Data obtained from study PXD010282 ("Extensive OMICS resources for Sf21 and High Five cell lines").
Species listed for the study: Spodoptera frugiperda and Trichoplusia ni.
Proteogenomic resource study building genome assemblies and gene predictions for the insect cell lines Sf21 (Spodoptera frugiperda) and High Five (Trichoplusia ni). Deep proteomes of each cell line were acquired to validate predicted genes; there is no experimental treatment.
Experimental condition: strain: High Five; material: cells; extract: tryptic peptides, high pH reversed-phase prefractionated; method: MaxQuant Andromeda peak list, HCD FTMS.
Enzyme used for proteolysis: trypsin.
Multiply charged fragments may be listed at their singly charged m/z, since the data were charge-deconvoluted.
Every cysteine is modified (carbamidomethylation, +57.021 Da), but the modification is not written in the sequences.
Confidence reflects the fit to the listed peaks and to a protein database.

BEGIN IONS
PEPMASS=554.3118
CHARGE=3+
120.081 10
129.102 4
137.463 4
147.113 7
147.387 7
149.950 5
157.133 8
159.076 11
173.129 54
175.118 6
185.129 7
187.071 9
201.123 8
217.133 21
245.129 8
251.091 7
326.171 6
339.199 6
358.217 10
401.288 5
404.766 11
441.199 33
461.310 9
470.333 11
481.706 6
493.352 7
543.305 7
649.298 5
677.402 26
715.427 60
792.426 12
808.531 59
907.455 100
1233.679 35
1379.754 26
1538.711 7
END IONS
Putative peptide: IAPFFEQLPAKFPR
P(correct): 90%
Could also be: nothing close
Modifications: none | Formula: C82H121N19O18 | Monoisotopic mass: 1659.9137 Da | Backbone bonds with an ion: 5 of 13 | Precursor neutral mass: 1659.914 Da | Order not fixed by the main ion series: I1-A2, E6-L8, P9-P13
Peak labels:
y6 715.427
y11 1379.754
imm(F) 120.081
y6++ 358.217
a2 157.133
b2 185.129
y9++ 543.305
y1 175.118
internal PFFEQ 649.298